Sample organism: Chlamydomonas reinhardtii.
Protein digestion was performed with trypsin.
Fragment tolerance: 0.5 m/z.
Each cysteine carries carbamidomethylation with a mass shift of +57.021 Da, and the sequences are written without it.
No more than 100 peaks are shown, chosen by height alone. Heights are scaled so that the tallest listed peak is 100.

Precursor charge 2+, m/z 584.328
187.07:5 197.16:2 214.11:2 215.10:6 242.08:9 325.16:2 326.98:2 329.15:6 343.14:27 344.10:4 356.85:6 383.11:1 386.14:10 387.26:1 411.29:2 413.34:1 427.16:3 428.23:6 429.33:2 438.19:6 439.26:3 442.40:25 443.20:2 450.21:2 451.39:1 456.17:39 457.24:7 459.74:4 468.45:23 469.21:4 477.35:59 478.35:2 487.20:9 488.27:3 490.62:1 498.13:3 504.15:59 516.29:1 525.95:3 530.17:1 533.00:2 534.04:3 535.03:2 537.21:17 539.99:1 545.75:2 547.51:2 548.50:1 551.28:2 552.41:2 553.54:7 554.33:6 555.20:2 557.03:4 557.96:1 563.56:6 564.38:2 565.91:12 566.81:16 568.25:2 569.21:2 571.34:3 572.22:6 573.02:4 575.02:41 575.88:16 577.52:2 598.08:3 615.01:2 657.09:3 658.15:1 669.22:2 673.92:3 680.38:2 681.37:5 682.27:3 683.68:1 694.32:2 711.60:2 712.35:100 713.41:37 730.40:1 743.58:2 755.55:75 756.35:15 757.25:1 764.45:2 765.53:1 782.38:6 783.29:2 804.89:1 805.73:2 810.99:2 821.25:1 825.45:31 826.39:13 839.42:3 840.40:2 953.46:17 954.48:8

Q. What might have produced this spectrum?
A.
#1 TLQLPQTGPGR - 99%

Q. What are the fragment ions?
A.
187.07  a2
197.16  b2-H2O
214.11  y2-H2O
329.15  y3
343.14  b3
386.14  y4
387.26  y4 isotope
428.23  a4
438.19  b4-H2O
456.17  b4
457.24  b4 isotope
468.45  y9-H2O^2
477.35  y9^2
487.20  y5
488.27  y5 isotope
575.02  precursor-H2O^2
681.37  b6
712.35  y7
713.41  y7 isotope
764.45  b7-H2O
765.53  b7-H2O isotope
782.38  b7
783.29  b7 isotope
825.45  y8
826.39  y8 isotope
839.42  b8
840.40  b8 isotope
953.46  y9
954.48  y9 isotope

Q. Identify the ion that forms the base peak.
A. It is y7 at m/z 712.35: the last 7 residues (PQTGPGR), charge 1+.

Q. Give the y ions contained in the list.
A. y3, y4, y5, y7, y8 and y9.